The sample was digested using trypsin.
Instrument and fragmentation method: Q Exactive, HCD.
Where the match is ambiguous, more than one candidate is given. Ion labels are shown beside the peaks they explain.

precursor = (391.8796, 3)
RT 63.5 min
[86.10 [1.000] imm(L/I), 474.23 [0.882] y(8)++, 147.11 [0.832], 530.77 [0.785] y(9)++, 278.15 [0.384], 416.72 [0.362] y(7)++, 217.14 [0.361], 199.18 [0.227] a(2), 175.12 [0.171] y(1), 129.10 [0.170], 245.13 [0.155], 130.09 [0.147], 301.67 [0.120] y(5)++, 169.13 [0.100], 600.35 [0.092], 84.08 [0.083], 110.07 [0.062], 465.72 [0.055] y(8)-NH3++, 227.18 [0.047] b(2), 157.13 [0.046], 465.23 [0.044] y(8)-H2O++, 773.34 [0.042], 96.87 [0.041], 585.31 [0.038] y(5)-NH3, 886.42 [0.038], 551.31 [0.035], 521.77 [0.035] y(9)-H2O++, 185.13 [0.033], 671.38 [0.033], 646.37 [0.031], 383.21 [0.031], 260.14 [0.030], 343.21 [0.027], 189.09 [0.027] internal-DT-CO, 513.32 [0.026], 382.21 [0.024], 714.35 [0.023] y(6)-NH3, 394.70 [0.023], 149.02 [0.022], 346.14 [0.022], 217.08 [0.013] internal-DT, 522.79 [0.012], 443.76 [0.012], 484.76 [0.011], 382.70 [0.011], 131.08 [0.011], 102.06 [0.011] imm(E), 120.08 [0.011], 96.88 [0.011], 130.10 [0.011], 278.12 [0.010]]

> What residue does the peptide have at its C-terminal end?
Arginine, symbol R.

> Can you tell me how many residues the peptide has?
Peptide length = 10 residues.

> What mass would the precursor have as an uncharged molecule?
Mass (neutral) 1172.617 Da, computed as (m/z − 1.00728) × 3.

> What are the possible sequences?
ILDTEGRVDR - confident

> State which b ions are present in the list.
b2.

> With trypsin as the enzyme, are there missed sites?
1, C-terminal to R7.

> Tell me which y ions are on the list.
y1, y5, y7, y8 and y9.